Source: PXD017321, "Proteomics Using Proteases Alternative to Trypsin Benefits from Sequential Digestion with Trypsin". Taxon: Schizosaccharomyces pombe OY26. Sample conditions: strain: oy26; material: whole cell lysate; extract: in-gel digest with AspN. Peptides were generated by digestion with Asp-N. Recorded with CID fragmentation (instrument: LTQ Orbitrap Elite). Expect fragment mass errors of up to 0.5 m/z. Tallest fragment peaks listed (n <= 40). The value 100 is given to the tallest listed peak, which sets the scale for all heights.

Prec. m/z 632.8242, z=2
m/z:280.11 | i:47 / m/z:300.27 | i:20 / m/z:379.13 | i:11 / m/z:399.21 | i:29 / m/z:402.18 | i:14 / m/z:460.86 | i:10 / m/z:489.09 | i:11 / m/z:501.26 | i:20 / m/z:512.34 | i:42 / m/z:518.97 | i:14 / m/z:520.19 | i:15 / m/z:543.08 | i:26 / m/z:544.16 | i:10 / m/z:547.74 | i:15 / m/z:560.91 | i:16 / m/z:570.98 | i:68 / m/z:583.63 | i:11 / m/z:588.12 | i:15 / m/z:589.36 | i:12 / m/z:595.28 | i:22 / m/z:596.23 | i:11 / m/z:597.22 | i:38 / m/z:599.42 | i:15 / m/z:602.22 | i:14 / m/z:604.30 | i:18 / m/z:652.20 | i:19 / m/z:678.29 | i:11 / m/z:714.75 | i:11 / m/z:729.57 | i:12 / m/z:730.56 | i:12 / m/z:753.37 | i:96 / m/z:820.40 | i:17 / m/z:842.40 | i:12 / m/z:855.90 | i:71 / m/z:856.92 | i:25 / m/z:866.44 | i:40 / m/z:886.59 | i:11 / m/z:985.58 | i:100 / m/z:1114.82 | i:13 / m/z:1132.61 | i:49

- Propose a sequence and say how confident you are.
  DLAVLTDSAVFN
Confidence: very strong, 99%
Other candidates: none in contention

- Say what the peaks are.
  280.11 = y2, 300.27 = b3, 379.13 = y3, 399.21 = b4, 512.34 = b5, 520.19 = y5-NH3, 595.28 = b6-H2O, 596.23 = b6-H2O isotope, 652.20 = y6, 753.37 = y7, 866.44 = y8, 886.59 = b9, 985.58 = b10, 1132.61 = b11

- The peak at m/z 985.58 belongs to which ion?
  What appears at m/z 985.58 is b10, namely the first 10 residues (DLAVLTDSAV), charge 1+.

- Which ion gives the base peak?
  The ion observed at m/z 985.58 is b10. It represents the first 10 residues (DLAVLTDSAV), charge 1+.